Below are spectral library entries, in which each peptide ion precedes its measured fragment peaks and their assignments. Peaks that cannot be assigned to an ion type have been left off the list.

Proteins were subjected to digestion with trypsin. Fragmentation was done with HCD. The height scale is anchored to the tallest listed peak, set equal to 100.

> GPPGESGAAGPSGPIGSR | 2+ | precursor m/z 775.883
127.087/89 <a2>
155.082/53 <b2>
175.119/10 <y1>
252.134/7 <b3>
284.124/5 <internal PGE>
309.156/5 <b4>
319.172/8 <y3>
381.178/8 <internal PPGE>
420.188/3 <b5-H2O>
438.198/11 <b5>
525.230/5 <b6>
582.253/3 <b7>
586.332/5 <y6>
635.279/5 <b8-H2O>
653.289/5 <b8>
698.846/11 <y16++>
706.316/3 <b9-H2O>
724.327/7 <b9>
747.371/24 <y17++>
766.873/4 <prec-H2O++>
767.371/5 <prec-NH3++>
770.417/16 <y8>
781.349/3 <b10>
827.438/35 <y9>
898.474/26 <y10>
969.513/10 <y11>
1026.533/24 <y12>
1113.565/40 <y13>
1242.609/9 <y14>
1299.628/22 <y15>
1378.671/4 <y16-H2O>
1379.662/4 <y16-NH3>
1396.685/100 <y16>
Confidence: confident, 99%

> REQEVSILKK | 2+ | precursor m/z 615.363
129.102/100 <y1-H2O>
130.086/12 <y1-NH3>
147.113/25 <y1>
201.123/2 <internal SI>
242.186/10 <internal LK>
257.197/5 <y2-H2O>
258.182/1 <y2-NH3>
275.208/19 <y2>
356.177/3 <b6-H2O++>
357.174/2 <internal QEV>
365.181/3 <b6++>
388.293/5 <y3>
412.714/2 <b7-H2O++>
543.249/4 <b4>
642.321/4 <b5>
711.342/6 <b6-H2O>
729.353/13 <b6>
814.443/14 <a7>
824.432/2 <b7-H2O>
825.417/3 <b7-NH3>
842.438/33 <b7>
927.527/20 <a8>
938.504/2 <b8-NH3>
955.522/49 <b8>
1083.617/17 <b9>
Confidence: confident, 99%

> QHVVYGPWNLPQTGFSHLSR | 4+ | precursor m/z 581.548
120.081/63 <F immonium>
136.076/46 <Y immonium>
159.092/24 <W immonium>
173.128/15 <internal LS-CO>
175.119/32 <y1>
198.125/15 <internal PQ-CO>
201.123/18 <internal LS>
226.119/44 <internal PQ>
248.114/10 <b2-H2O>
249.098/16 <b2-NH3>
266.125/17 <b2>
327.167/11 <internal PQT>
348.165/13 <b3-NH3>
365.193/18 <b3>
375.240/10 <y3>
377.199/26 <y10+++>
452.737/10 <y8++>
464.262/18 <b4>
507.759/10 <y9-H2O++>
508.251/22 <y9-NH3++>
556.287/19 <y10-H2O++>
565.294/100 <y10++>
599.329/18 <y5>
666.337/11 <b6-H2O>
667.327/13 <b6-NH3>
684.346/47 <b6>
746.392/11 <y6>
803.417/35 <y7>
840.426/26 <y15-NH3++>
904.465/71 <y8>
967.484/11 <b8>
1032.530/17 <y9>
1129.575/19 <y10>
Confidence: confident, 99%